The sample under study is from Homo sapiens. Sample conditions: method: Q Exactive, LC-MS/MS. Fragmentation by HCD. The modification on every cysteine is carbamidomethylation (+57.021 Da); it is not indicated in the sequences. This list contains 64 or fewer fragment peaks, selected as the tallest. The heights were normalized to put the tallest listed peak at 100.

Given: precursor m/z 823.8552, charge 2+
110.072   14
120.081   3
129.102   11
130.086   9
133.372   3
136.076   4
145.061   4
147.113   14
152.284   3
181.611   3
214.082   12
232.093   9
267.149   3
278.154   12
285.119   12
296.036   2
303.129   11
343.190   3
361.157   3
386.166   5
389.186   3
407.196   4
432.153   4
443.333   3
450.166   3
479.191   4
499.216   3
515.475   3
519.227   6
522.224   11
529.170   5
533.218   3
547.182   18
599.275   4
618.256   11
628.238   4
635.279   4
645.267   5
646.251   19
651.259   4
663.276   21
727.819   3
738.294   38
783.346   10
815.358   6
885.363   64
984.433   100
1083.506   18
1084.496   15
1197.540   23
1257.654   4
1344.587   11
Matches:
* SGSAM[+15.9949]NVVFSEDEMK: near certain, 99%
Modifications: oxidation on M5
Theoretical neutral mass: 1645.6964 Da
Protein: Carbamoyl-phosphate synthase [ammonia], mitochondrial (CPS1, P31327)
Location: 1135-1149
Taxon: Homo sapiens
Observed mass: 1645.696 Da
Residues whose order the peaks leave open: S1-G2
Peak annotations: 147.11 y1 +K | 278.15 y2 +M | 407.20 y3 +E | 522.22 y4 +D | 651.26 y5 +E | 738.29 y6 +S | 885.36 y7 +F | 984.43 y8 +V | 1083.51 y9 +V | 1197.54 y10 +N | 599.28 y10++ | 1344.59 y11 +M[+15.9949] | 145.06 b2 +SG | 232.09 b3 +S | 303.13 b4 +A | 450.17 b5 +M[+15.9949] | 663.28 b7 +NV | 129.10 y1-H2O | 130.09 y1-NH3 | 389.19 y3-H2O | 214.08 b3-H2O | 285.12 b4-H2O | 386.17 b5-CH4SO | 432.15 b5-H2O | 547.18 b6-NH3 | 645.27 b7-H2O | 646.25 b7-NH3 | 635.28 a7 | 120.08 imm. F